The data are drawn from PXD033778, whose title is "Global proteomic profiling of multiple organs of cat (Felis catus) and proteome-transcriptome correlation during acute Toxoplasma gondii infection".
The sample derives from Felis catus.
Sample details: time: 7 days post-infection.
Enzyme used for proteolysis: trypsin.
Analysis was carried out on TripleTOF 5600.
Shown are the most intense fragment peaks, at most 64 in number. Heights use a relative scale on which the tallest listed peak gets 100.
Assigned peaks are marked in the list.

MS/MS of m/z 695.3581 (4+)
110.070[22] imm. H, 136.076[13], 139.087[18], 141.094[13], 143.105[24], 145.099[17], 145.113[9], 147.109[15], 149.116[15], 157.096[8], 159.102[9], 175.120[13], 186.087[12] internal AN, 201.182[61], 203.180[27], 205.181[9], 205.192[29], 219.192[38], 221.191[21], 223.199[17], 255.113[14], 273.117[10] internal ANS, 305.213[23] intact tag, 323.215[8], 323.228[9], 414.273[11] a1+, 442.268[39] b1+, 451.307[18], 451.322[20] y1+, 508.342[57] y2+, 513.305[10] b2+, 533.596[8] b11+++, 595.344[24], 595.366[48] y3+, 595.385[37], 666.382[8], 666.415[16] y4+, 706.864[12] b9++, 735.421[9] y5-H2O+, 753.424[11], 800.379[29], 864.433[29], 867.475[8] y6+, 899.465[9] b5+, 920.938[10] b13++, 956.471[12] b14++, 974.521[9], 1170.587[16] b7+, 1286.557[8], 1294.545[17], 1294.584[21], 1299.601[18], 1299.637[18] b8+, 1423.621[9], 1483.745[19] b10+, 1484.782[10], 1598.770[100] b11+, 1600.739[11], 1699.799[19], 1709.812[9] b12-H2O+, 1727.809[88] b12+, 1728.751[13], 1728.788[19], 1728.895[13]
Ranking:
1) (+304.21)-HAEQERDELADEIANSASGK(+304.21) (prob. 0.99)
Modifications: an iTRAQ 8-plex tag on the N-terminus and an iTRAQ 8-plex tag on K20
Formula: C101[13C]14H188N34[15N]2O43
Theoretical neutral mass: 2777.4041 Da
Precursor mass error: -0.3 ppm
Intensity explained: 45%
Bond coverage: 15 of 19
From protein: Myosin heavy chain 10 (MYH10, A0ABI7Z1Y0)
Precursor neutral mass: 2777.403 Da
Order not shown by the fragments: E3-E5, R6-D7, N15-S16